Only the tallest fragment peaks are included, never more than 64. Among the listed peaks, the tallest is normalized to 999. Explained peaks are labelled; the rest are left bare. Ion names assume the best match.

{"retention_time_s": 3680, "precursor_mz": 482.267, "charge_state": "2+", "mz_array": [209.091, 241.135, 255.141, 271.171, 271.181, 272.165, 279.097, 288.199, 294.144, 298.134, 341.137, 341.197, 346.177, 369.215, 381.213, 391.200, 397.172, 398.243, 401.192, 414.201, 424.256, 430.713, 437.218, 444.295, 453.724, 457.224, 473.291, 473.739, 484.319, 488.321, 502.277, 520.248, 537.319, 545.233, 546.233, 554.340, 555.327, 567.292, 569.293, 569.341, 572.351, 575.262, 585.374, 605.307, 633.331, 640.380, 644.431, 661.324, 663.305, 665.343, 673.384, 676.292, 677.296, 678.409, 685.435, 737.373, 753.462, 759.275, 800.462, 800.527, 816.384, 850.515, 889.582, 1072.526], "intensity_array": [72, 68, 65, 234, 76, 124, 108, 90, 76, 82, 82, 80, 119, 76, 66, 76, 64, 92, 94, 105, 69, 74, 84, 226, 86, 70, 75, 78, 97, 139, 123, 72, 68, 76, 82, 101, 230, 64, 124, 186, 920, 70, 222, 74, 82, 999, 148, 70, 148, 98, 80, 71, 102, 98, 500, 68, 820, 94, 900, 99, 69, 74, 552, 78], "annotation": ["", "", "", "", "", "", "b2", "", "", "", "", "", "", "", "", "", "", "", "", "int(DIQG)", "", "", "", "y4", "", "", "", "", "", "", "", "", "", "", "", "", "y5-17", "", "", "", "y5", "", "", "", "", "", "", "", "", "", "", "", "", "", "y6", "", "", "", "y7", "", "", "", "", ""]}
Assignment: YDIQGVLR [0.99]
PTMs: none | Formula: C43H70N12O13 | Explained intensity: 29% | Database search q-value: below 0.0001 | Protein: Uncharacterized J domain-containing protein C4H3.01 (SPAC4H3.01, Q10209) | Observed mass: 962.519 Da | Order taken from the database: G5-R8

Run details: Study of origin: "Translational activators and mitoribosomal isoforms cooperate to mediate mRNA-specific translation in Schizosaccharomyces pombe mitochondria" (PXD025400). This sample is of Schizosaccharomyces pombe 927 origin. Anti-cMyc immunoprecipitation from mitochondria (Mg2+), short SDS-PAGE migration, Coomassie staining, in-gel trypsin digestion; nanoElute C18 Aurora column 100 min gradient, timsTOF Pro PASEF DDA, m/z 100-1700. Sample conditions: material: mitochondria; extract: anti-cMyc immunoprecipitate. Proteolytic enzyme: trypsin. Mass spectrometer used: timsTOF Pro.